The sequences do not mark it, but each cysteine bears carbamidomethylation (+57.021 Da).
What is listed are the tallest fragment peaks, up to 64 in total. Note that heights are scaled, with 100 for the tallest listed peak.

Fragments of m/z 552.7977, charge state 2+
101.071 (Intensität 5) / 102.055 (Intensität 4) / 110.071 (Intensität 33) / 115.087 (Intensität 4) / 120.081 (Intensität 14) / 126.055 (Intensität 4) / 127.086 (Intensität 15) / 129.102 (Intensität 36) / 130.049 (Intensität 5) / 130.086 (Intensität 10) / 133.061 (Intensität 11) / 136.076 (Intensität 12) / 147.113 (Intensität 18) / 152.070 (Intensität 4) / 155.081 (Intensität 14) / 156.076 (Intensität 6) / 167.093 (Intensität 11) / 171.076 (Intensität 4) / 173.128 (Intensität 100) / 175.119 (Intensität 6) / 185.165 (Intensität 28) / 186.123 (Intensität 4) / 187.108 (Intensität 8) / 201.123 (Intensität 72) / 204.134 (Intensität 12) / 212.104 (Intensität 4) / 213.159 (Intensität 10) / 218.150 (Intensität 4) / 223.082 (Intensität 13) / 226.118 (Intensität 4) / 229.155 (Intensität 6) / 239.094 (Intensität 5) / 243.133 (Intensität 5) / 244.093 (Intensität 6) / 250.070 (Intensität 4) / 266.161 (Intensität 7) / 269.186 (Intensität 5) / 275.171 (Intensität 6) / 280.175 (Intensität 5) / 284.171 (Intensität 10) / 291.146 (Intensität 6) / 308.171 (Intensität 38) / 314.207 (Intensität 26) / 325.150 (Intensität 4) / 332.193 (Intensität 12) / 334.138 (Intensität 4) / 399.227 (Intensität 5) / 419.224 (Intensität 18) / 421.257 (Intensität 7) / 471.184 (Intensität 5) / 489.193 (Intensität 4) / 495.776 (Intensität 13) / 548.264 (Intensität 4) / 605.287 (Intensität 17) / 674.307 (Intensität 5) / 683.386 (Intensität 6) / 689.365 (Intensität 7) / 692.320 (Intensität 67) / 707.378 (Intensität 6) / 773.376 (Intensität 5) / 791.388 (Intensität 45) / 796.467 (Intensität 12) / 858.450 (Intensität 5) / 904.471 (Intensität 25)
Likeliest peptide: SIIVSGESGAGK
Reliability: 99%
PTMs: none; Theoretical neutral mass: 1103.5823 Da; Error: -1.3 ppm; Share of listed intensity explained: 61%; Bond coverage: 10 of 11; Observed mass: 1103.581 Da; Residues the ladder does not order: S1-I2
Peak annotations:
102.055,immonium E
129.102,y1-H2O
130.086,y1-NH3
147.113,y1
173.128,a2
185.165,internal IV-CO
186.123,y2-H2O
187.108,y2-NH3
201.123,b2
204.134,y2
213.159,internal IV
275.171,y3
314.207,b3
332.193,y4
419.224,y5
548.264,y6
605.287,y7
674.307,y8-H2O
692.320,y8
773.376,y9-H2O
791.388,y9
904.471,y10

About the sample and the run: organism=Homo sapiens. Experimental condition: run type: fraction series; strain: MHCC97H; material: cells; health: hepatocellular carcinoma; method: Q Exactive, data-dependent LC-MS/MS. Acquired with HCD fragmentation.